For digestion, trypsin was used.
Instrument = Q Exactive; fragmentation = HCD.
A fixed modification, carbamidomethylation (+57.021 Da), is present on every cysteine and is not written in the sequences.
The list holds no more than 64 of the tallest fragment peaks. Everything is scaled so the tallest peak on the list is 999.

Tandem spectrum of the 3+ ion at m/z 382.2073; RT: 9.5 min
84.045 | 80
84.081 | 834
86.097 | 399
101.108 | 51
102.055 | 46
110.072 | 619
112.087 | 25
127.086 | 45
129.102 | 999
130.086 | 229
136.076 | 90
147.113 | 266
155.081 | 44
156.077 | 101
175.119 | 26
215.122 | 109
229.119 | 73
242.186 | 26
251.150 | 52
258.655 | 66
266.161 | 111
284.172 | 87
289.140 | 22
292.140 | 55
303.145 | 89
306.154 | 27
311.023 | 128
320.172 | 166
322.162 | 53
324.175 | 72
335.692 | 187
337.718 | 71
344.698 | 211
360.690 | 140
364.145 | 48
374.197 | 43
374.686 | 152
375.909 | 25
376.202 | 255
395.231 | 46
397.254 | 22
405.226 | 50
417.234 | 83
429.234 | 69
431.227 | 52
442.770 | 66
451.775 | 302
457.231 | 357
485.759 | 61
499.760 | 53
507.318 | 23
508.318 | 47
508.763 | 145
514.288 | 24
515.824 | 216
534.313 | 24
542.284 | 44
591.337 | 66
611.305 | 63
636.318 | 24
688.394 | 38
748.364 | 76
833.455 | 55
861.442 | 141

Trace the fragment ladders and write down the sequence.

Precursor m/z = 382.2073, charge = 3+, neutral mass = 1143.600 Da.

The y-ion series, read from the C-terminus, with a start of 19.018 (water plus a proton):
y1 147.113: +128.095 = K
y2 284.172: +137.059 = H
y3 397.254: +113.082 = L/I
y4 534.313: +137.059 = H
y5 591.337: +57.024 = G
y6 688.394: +97.057 = P
Difference between MH+ and the last y ion: 456.21 = residues left unassigned

Take a proton (1.007) as the start and read the b series from the N-terminus:
b2 320.172: +319.165 = possibly R + Y (order not shown)
b3 457.231: +137.059 = H
b5 611.305: +154.074 = possibly G + P (order not shown)
b6 748.364: +137.059 = H
b7 861.442: +113.078 = L/I
Subtracting water and the last b ion from MH+: 265.15 = possibly H + K (order not shown)

These steps get as far as (319.165 Da)HPGHLHK, leaving the gaps open. Each L may be isoleucine.

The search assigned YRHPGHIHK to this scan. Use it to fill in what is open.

319.165: YR, 319.164 by calculation
Calculated mass 1143.605 Da; observed 1143.600 Da.

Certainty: 0.99
Annotation: 129.102: y1-H2O | 84.081: imm(K-NH3) | 110.072: imm(H) | 86.097: imm(L/I) | 457.231: b3 | 147.113: y1 | 376.202: precursor-H2O+++ | 130.086: y1-NH3 | 344.698: y6++ | 320.172: b2 | 374.686: b6++ | 861.442: b7 | 266.161: y2-H2O | 136.076: imm(Y) | 303.145: b2-NH3 | 284.172: y2 | 748.364: b6 | 229.119: b3++ | 429.234: a3 | 591.337: y5 | 611.305: b5 | 292.140: internal-HPG | 833.455: a7 | 499.760: b8++ | 431.227: b7++ | 251.150: internal-HI | 101.108: imm(K) | 405.226: internal-PGHI | 127.086: internal-PG-CO | 155.081: internal-PG | 542.284: internal-PGHIH | 688.394: y6 | 306.154: b5++ | 112.087: imm(R-NH3) | 534.313: y4 | 397.254: y3